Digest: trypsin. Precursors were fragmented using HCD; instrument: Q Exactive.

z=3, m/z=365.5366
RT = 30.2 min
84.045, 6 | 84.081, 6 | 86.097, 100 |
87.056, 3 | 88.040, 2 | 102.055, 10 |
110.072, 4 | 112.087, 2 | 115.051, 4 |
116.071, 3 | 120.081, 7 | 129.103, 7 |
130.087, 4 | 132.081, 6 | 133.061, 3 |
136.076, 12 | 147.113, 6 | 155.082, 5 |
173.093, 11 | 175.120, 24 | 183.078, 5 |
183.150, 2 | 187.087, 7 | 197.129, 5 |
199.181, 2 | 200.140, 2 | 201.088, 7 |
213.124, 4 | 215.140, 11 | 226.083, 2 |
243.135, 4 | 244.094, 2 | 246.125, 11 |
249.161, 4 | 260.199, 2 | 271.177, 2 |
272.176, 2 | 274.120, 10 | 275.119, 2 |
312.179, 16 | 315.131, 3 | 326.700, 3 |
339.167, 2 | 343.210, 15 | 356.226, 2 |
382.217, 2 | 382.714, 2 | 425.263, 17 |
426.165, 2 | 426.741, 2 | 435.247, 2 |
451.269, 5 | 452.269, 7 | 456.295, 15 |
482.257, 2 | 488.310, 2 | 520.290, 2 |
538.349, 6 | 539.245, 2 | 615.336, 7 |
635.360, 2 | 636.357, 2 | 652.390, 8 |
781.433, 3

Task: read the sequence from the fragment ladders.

Precursor at m/z 365.5366 and 3+, hence neutral mass 1093.588 Da.

y series, C-terminal residue first, counted from water plus a proton (19.018):
y1 175.120: +156.102 = R
y2 312.179: +137.059 = H
y3 425.263: +113.084 = L/I
y4 538.349: +113.086 = L/I
y5 652.390: +114.041 = N
y6 781.433: +129.043 = E
Last y -> MH+ (whole peptide): 313.16 = an unread stretch

Combined: <gap 313.16>ENLLHR. These steps give only the mass of each gap. I and L are not distinguished.

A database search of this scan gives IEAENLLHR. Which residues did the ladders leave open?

313.16 = IEA (calculated 313.164)
The whole peptide comes to 1093.588 Da, against 1093.588 measured.

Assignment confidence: 0.99
Matched peaks:
Imm-E-H2O 84.045
Imm-L/I 86.097
Imm-N 87.056
Imm-E 102.055
Imm-H 110.072
Imm-R-NH3 112.087
int EA-CO 173.093
y(1)+ 175.120
int EA-H2O 183.078
int EA 201.088
a(2)+ 215.140
int EN-H2O 226.083
b(2)+ 243.135
int EN 244.094
y(2)+ 312.179
int AEN 315.131
y(5)++ 326.700
y(6)-H2O++ 382.217
y(3)+ 425.263
y(7)++ 426.741
y(8)-H2O++ 482.257
y(4)+ 538.349
b(5)-H2O+ 539.245
y(5)-NH3+ 635.360
y(5)+ 652.390
y(6)+ 781.433